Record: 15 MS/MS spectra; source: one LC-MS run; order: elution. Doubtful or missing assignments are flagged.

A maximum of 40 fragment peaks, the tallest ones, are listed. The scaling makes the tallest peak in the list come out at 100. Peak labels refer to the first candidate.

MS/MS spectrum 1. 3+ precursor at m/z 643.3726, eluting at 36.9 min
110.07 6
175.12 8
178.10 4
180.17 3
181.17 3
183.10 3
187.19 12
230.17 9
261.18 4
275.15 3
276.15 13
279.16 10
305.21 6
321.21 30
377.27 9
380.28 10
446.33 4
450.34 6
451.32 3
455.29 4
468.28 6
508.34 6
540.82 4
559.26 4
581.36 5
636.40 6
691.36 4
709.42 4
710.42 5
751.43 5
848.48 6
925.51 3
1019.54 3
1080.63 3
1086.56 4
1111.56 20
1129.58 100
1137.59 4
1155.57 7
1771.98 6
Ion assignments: 305.21: intact tag; 451.32: y1; 455.29: b3++; 508.34: y2; 540.82: b5++; 636.40: y3; 751.43: y4; 848.48: y5; 1019.54: y7; 1080.63: b5
Interpretation: [TMTpro]-K[TMTpro]GDGNPN[Deamidated]QGK[TMTpro] [90%]
Precursor error: +0.8 ppm
Share of listed intensity explained: 13%
Bonds covered: 6 of 9
Observed mass: 1927.096 Da

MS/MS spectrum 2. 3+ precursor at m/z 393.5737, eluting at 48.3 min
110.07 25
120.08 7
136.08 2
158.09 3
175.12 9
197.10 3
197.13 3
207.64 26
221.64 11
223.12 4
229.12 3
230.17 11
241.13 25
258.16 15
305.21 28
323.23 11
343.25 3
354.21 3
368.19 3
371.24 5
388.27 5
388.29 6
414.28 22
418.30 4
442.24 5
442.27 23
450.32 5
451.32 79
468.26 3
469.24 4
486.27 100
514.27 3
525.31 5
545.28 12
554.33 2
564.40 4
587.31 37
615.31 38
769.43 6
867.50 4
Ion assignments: 229.12: int. LD; 241.13: b2-NH3; 258.16: b2; 305.21: intact tag; 343.25: a3; 354.21: b3-NH3; 371.24: b3; 451.32: y1; 468.26: b4-H2O; 469.24: b4-NH3; 486.27: b4; 564.40: y2; 587.31: a5; 615.31: b5
Interpretation: TRLDELK[TMTpro] [99%]
Precursor error: +0.1 ppm
Share of listed intensity explained: 61%
Bonds covered: 5 of 6
Observed mass: 1177.699 Da

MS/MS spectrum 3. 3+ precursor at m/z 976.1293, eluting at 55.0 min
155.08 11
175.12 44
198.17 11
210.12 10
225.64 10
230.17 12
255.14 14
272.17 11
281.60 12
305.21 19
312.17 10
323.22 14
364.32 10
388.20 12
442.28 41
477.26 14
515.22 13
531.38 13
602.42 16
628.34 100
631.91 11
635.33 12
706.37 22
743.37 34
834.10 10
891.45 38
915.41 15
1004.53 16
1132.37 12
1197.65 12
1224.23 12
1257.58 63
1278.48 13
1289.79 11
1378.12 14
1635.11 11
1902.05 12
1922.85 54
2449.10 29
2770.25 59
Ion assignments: 155.08: int. PG; 175.12: y1; 255.14: y2-NH3; 272.17: y2; 305.21: intact tag; 312.17: y3-NH3; 442.28: y4; 477.26: b2; 628.34: y6; 635.33: b4; 706.37: b5; 743.37: y7; 891.45: b7; 915.41: y9; 1004.53: b8; 1257.58: y12; 1922.85: y19
Interpretation: [TMTpro]-GDTGAQGLPGPP[Oxidation]GEDGERGDDGEIGPR [20%]; else [TMTpro]-GDTGAQGLP[Oxidation]GPPGEDGERGDDGEIGPR [20%]
Observed mass: 2925.366 Da

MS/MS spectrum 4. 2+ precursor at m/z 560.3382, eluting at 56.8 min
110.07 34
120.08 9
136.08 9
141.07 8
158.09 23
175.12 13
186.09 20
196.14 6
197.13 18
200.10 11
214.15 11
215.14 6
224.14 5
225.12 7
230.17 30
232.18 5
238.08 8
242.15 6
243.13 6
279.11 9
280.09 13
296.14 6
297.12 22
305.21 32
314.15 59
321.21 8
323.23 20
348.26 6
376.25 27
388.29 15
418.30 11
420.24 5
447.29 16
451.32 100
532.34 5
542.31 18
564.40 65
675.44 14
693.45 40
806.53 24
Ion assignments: 158.09: a2; 186.09: b2; 200.10: int. AQ; 214.15: int. QL-CO; 215.14: int. LE-CO; 225.12: int. LE-H2O; 242.15: int. QL; 243.13: int. LE; 296.14: b3-H2O; 297.12: b3-NH3; 305.21: intact tag; 314.15: b3; 451.32: y1; 564.40: y2; 675.44: y3-H2O; 693.45: y3; 806.53: y4
Interpretation: NAQLELK[TMTpro] [98%]
Precursor error: -0.1 ppm
Share of listed intensity explained: 60%
Bonds covered: 5 of 6
Observed mass: 1118.662 Da

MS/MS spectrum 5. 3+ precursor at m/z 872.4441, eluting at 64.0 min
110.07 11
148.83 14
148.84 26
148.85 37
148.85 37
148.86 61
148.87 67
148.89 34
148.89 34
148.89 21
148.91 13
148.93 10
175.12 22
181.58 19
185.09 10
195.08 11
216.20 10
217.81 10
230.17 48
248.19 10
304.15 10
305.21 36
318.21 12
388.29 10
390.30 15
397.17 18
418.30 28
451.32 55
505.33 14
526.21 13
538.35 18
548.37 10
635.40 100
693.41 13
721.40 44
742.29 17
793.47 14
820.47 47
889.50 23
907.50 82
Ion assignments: 185.09: int. SP; 305.21: intact tag; 318.21: y3++; 390.30: a1; 397.17: int. PPSD; 418.30: b1; 451.32: y1; 505.33: b2; 526.21: int. PPSDE; 538.35: y2; 635.40: y3; 693.41: a4; 721.40: b4; 793.47: y5; 820.47: b5; 889.50: b6-H2O; 907.50: b6
Interpretation: [TMTpro]-ISSEVSPPSDETDSSSAPSK[TMTpro] [90%]
Precursor error: -0.1 ppm
Share of listed intensity explained: 50%
Bonds covered: 9 of 19
Observed mass: 2614.310 Da
Peptide ends: one end was not made by the enzyme

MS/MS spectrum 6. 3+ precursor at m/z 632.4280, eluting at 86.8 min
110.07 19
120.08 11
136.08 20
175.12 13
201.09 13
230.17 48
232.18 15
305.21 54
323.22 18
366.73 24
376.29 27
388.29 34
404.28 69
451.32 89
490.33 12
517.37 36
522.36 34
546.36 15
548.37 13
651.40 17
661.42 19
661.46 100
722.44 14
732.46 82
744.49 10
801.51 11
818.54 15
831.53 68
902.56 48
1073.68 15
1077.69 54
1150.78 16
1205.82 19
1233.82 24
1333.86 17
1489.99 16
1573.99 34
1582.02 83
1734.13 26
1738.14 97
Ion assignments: 305.21: intact tag; 376.29: a1; 404.28: b1; 451.32: y1; 517.37: b2; 661.46: y3; 744.49: b4; 801.51: b5; 1150.78: y5; 1205.82: a6; 1233.82: b6
Interpretation: [TMTpro]-VINLGK[TMTpro]PLK[TMTpro] isolated at M+1 [99%]
Share of listed intensity explained: 34%
Bonds covered: 6 of 8
Observed mass: 1894.262 Da (M+1 peak)

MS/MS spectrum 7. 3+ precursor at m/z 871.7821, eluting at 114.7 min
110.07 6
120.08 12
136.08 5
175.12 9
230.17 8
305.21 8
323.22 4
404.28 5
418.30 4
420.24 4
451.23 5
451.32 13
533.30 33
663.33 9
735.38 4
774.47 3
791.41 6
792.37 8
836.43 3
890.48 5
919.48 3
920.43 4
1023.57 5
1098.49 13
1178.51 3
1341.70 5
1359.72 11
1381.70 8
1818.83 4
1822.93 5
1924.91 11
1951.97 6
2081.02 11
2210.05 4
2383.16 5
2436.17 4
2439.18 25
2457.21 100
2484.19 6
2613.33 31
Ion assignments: 175.12: y1; 305.21: intact tag; 404.28: b1; 533.30: y5; 791.41: b4; 890.48: b5; 919.48: y9; 1341.70: y13-H2O; 1359.72: y13; 1822.93: y17; 1951.97: y18; 2081.02: b16; 2210.05: y20; 2613.33: parent
Interpretation: [TMTpro]-VEEEVINDQALQALSDSLGTR and a sodium ion in place of a proton (+21.982 Da), position not fixed by the fragments [40%]
Observed mass: 2612.324 Da

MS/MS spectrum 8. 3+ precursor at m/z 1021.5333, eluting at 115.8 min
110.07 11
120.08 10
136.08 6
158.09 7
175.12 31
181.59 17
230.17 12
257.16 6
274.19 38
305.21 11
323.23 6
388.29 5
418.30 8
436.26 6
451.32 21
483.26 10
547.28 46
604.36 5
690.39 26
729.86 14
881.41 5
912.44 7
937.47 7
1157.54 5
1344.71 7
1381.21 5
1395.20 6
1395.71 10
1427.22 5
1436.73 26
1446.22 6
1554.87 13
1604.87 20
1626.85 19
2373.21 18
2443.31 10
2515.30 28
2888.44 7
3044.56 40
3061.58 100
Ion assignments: 120.08: imm F; 136.08: imm Y; 158.09: y1-NH3; 175.12: y1; 257.16: y2-NH3; 274.19: y2; 305.21: intact tag; 483.26: b5++; 547.28: y5; 690.39: b3; 1395.20: b22++; 1395.71: b22++ M+1; 1436.73: y13; 1626.85: b11; 2373.21: y21
Interpretation: [TMTpro]-RNDFQLIGIQDGYLSLLQDSGEVR, carrying a sodium ion in place of a proton (+21.982 Da) at an undetermined site [40%]
Observed mass: 3061.578 Da

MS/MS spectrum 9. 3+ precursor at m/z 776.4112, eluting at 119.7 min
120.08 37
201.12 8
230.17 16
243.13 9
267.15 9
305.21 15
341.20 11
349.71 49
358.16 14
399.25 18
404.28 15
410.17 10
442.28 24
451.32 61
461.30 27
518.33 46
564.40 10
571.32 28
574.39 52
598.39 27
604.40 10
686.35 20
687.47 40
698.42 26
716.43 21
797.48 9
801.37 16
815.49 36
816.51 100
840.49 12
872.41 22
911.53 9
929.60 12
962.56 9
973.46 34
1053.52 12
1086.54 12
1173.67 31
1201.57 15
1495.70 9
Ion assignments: 451.32: y1; 461.30: b1; 574.39: b2; 687.47: b3; 929.60: b5; 1053.52: y6; 1173.67: b7
Interpretation: [TMTpro]-RLIIEEDTDN[Deamidated]ENEK[TMTpro] [30%]; else [TMTpro]-RLIIEEDTDNEN[Deamidated]EK[TMTpro] [15%]
Observed mass: 2326.212 Da

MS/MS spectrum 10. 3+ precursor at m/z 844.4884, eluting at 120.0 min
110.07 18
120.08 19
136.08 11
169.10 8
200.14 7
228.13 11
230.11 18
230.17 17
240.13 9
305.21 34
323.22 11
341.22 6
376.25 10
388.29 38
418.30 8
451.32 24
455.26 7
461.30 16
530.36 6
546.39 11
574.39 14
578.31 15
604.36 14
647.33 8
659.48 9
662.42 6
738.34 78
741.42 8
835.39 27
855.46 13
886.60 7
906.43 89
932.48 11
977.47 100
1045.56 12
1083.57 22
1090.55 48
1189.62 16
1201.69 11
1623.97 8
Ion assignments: 169.10: int. PA; 200.14: int. IN-CO; 228.13: int. IN; 230.11: y2; 240.13: int. PAA; 305.21: intact tag; 341.22: int. INL; 530.36: int. K[TMTpro]P; 546.39: int. LK[TMTpro]; 578.31: b3; 659.48: int. LLK[TMTpro]; 662.42: y3; 738.34: b4; 835.39: b5; 906.43: b6; 977.47: b7; 1090.55: b8; 1189.62: b9
Interpretation: [TMTpro]-SGEC[Carbamidomethyl]PAALVGGINLLLK[TMTpro]PN [99%]
Precursor error: -0.2 ppm
Share of listed intensity explained: 62%
Bonds covered: 9 of 18
Observed mass: 2530.443 Da
Peptide ends: one end was not made by the enzyme

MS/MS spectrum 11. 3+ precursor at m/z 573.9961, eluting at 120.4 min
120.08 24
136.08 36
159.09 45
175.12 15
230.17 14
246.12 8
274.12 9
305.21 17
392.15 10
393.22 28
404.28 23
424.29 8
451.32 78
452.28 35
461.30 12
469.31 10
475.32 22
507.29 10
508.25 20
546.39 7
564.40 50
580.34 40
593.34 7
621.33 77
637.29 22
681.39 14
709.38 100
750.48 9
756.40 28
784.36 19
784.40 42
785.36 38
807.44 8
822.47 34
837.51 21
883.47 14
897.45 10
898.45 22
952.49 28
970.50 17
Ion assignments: 136.08: imm Y; 159.09: imm W; 246.12: int. SW-CO; 274.12: int. SW; 305.21: intact tag; 404.28: b1; 451.32: y1; 507.29: b2; 546.39: y2-H2O; 564.40: y2; 593.34: a3; 621.33: b3; 750.48: y3; 756.40: a4; 784.40: b4; 837.51: y4; 883.47: b5; 952.49: b6-H2O; 970.50: b6
Interpretation: [TMTpro]-VCNYVSWIK[TMTpro] [99%]
Precursor error: -0.6 ppm
Share of listed intensity explained: 51%
Bonds covered: 8 of 8
Observed mass: 1718.966 Da

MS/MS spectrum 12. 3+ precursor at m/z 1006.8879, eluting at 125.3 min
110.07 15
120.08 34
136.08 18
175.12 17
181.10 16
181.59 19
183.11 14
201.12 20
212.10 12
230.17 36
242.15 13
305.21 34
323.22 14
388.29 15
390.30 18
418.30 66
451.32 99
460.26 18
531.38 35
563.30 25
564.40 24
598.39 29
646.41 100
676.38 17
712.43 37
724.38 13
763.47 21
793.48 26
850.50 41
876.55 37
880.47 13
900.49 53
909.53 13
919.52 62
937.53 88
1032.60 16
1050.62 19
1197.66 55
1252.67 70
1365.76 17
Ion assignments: 120.08: imm F; 183.11: int. SL-H2O; 201.12: int. SL; 242.15: int. LQ; 305.21: intact tag; 390.30: a1; 418.30: b1; 451.32: y1; 531.38: b2; 598.39: y2; 646.41: b3; 712.43: y3; 793.48: b4; 850.50: b5; 900.49: y5; 909.53: a6; 919.52: b6-H2O; 937.53: b6; 1032.60: b7-H2O; 1050.62: b7; 1197.66: y8; 1252.67: b9; 1365.76: b10
Interpretation: [TMTpro]-LLDFGSLSN[Deamidated]LQVTQPTVGMNFK[TMTpro] [98%]
Precursor error: +0.9 ppm
Share of listed intensity explained: 74%
Bonds covered: 14 of 21
Observed mass: 3017.642 Da

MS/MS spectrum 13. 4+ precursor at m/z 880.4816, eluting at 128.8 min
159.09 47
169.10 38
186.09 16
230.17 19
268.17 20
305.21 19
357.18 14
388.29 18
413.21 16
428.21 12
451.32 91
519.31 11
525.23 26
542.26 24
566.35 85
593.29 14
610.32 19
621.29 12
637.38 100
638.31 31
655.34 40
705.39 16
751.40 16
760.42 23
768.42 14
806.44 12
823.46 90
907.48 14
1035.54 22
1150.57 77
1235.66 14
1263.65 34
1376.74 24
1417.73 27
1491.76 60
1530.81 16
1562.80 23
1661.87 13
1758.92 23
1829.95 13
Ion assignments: 159.09: imm W; 169.10: int. PA; 186.09: int. NA; 268.17: int. PAV; 305.21: intact tag; 357.18: b3; 413.21: int. NANL; 428.21: b4; 451.32: y1; 525.23: b5-NH3; 542.26: b5; 566.35: y2; 637.38: y3; 638.31: b6-NH3; 655.34: b6; 751.40: b7-NH3; 760.42: int. PDDK[TMTpro]; 768.42: b7; 806.44: y4-NH3; 823.46: y4; 907.48: int. PDDK[TMTpro]F; 1035.54: int. PDDK[TMTpro]FQ
Interpretation: IENANLIPAVPDDK[TMTpro]FQDLLDAVWADK[TMTpro] [90%]
Precursor error: +0.5 ppm
Share of listed intensity explained: 64%
Bonds covered: 9 of 25
Observed mass: 3517.897 Da

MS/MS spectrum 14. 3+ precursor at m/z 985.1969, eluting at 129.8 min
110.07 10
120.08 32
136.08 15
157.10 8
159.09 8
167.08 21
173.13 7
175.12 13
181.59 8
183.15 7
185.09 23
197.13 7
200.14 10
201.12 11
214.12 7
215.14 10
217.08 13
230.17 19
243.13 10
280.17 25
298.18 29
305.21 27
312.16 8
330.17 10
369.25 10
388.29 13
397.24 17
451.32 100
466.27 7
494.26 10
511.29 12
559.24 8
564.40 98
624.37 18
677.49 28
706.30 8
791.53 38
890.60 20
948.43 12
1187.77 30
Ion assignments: 120.08: imm F; 157.10: int. PS-CO; 167.08: int. PS-H2O; 173.13: int. SL-CO; 185.09: int. PS; 201.12: int. SL; 214.12: int. VN; 215.14: a2; 217.08: int. ES; 243.13: b2; 280.17: int. IPS-H2O; 298.18: int. IPS; 305.21: intact tag; 312.16: b3-H2O; 330.17: b3; 397.24: int. PSLV; 451.32: y1; 511.29: int. PSLVN; 564.40: y2; 624.37: int. PSLVNI; 677.49: y3; 791.53: y4; 890.60: y5; 948.43: b9; 1187.77: y8
Interpretation: LESLM[Oxidation]GSVDLFSEDNIPSLVNILK[TMTpro] [90%]
Precursor error: -0.1 ppm
Share of listed intensity explained: 80%
Bonds covered: 9 of 23
Observed mass: 2952.569 Da

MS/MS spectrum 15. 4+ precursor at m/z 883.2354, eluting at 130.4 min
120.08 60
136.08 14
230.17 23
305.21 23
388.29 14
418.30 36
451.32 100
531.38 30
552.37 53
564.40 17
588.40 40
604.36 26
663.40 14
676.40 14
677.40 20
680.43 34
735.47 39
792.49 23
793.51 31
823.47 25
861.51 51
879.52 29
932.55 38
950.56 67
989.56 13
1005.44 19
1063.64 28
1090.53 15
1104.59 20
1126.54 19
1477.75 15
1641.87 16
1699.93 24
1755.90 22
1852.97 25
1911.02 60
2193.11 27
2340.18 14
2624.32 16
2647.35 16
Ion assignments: 120.08: imm F; 305.21: intact tag; 418.30: b1; 451.32: y1; 531.38: b2; 552.37: y2; 588.40: b3; 663.40: y3-NH3; 680.43: y3; 735.47: b4; 792.49: b5; 793.51: y4; 861.51: b6-H2O; 879.52: b6; 932.55: b7-H2O; 950.56: b7; 1063.64: b8; 1699.93: y13; 1911.02: y15; 2193.11: b18; 2340.18: b19; 2624.32: b23
Interpretation: [TMTpro]-LLGFGSALLDNVDPNPENFVGAGIIQTK[TMTpro] with a sodium ion in place of a proton (+21.982 Da); the site is not settled [90%]
Observed mass: 3528.912 Da

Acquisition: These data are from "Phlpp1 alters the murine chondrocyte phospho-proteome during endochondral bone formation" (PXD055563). The analysed material came from Mus musculus. Sample conditions: material: chondrocytes; extract: total protein (unenriched); fraction: 06. The proteins had been digested by trypsin. Run on Orbitrap Fusion Lumos.